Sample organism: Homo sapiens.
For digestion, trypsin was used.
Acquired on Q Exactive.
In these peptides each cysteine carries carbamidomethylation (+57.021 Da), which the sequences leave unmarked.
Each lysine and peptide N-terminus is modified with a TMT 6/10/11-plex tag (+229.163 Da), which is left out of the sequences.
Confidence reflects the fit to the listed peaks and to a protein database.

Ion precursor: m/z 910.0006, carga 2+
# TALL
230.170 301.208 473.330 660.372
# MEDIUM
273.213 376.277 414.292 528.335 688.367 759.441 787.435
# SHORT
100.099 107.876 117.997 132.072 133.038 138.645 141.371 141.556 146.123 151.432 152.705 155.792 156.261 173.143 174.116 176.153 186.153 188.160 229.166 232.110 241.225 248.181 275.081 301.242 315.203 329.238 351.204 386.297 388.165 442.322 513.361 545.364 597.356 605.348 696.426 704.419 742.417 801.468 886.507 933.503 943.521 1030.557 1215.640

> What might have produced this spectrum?
ALNCVVGSQGMPK (prob. 0.99)

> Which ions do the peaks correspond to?
230.17 [whole tag]; 273.21 [a1]; 275.08 [int. NC]; 301.21 [b1]; 376.28 [y1]; 386.30 [a2]; 388.17 [int. LNC]; 414.29 [b2]; 473.33 [y2]; 528.34 [b3]; 660.37 [a4]; 688.37 [b4]; 759.44 [a5]; 787.44 [b5]; 886.51 [b6]; 933.50 [y7]; 943.52 [b7]; 1030.56 [b8]; 1215.64 [b10]

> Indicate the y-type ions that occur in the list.
y1, y2 and y7.

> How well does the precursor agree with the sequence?
Computed m/z 910.0022, giving -1.7 ppm error.